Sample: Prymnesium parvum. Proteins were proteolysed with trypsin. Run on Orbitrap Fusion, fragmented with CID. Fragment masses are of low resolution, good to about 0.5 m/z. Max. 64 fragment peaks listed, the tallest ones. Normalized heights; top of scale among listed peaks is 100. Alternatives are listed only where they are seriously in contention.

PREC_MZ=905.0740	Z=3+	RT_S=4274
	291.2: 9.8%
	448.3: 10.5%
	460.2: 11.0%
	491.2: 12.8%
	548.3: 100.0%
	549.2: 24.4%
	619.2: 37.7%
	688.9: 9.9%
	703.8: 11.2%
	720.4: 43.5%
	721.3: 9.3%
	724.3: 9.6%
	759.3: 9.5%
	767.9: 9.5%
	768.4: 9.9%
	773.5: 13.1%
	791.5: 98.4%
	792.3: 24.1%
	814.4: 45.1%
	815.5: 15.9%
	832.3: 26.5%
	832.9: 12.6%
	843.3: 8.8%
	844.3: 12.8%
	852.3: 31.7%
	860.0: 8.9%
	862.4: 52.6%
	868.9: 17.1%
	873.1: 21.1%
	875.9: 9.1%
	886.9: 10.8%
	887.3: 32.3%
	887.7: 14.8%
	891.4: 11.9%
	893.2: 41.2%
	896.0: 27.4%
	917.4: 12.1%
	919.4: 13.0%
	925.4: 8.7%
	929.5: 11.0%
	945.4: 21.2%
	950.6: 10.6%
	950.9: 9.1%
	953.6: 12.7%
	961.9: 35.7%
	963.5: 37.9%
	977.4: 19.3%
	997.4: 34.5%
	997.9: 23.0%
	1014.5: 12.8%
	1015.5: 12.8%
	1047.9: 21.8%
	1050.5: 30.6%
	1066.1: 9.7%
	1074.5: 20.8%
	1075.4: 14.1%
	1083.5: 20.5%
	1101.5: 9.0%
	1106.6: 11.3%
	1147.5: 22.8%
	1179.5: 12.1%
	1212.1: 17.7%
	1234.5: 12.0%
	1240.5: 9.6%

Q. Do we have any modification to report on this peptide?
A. No reportable modification.

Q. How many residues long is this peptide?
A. Peptide length = 26 residues.

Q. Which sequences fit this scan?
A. KEDSPAWYQETAQESTAATAGAEGSK - confident

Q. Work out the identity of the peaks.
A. 291.2 = y3, 460.2 = b4, 491.2 = y5, 548.3 = y6, 549.2 = y6 M+1, 619.2 = y7, 703.8 = b12²⁺, 720.4 = y8, 721.3 = y8 M+1, 767.9 = b13²⁺, 791.5 = y9, 792.3 = y9 M+1, 814.4 = b7, 815.5 = b7 M+1, 832.3 = b14²⁺, 862.4 = y10, 868.9 = y18²⁺, 875.9 = b15²⁺, 917.4 = b16-H2O²⁺, 950.6 = y19²⁺, 961.9 = b17²⁺, 963.5 = y11, 977.4 = b8, 997.4 = b18²⁺, 1047.9 = b19²⁺, 1050.5 = y12, 1074.5 = b20-H2O²⁺, 1083.5 = b20²⁺, 1147.5 = b22²⁺, 1179.5 = y13, 1212.1 = b23²⁺, 1234.5 = b10, 1240.5 = b24²⁺

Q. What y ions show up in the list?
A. y3, y5, y6, y7, y8, y9, y10, y11, y12, y13, y18 and y19.

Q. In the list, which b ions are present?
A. b4, b7, b8, b10, b12, b13, b14, b15, b17, b18, b19, b20, b22, b23 and b24.

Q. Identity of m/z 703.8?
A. What appears at m/z 703.8 is b12²⁺, namely the first 12 residues (KEDSPAWYQETA), charge 2+.

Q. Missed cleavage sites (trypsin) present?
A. 1 skipped, after K1.